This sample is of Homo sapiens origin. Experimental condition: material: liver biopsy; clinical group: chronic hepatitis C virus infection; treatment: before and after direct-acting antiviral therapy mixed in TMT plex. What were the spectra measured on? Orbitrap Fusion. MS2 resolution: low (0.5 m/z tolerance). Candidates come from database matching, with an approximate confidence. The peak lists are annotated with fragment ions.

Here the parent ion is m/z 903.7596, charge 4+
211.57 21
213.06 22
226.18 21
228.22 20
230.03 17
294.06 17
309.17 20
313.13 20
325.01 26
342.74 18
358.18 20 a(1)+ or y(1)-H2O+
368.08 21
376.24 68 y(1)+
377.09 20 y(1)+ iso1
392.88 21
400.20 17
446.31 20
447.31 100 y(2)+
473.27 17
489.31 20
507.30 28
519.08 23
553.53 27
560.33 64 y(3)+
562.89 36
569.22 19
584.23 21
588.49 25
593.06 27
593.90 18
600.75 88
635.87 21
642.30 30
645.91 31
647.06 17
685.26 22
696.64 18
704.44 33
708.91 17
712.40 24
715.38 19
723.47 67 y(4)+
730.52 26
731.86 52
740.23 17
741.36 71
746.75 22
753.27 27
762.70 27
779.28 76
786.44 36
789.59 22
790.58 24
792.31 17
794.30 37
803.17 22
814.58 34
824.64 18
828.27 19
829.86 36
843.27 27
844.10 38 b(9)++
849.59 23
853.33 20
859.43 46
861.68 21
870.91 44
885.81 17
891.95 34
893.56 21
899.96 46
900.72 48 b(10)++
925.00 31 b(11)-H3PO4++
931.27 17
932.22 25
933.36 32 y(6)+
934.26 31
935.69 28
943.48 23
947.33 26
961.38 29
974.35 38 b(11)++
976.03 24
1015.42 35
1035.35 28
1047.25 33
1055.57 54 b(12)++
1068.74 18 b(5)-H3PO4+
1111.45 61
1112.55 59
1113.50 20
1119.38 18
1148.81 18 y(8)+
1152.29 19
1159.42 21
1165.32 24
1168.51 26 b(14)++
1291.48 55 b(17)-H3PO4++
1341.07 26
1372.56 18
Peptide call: (tmt)-RK(tmt)T(ph)LETYQQLFYLLQTNPLYLAK(tmt) (low, 55%); alternatively (tmt)-RK(tmt)TLET(ph)YQQLFYLLQTNPLYLAK(tmt) (very low, 35%); alternatively (tmt)-RK(tmt)TLETY(ph)QQLFYLLQTNPLYLAK(tmt) (very low, 5%)
The doubt is over which residue is modified.
Source protein: Ras GTPase-activating-like protein IQGAP2 (IQGAP2, Q13576) | Residues: 879-901 | Precursor neutral mass: 3611.009 Da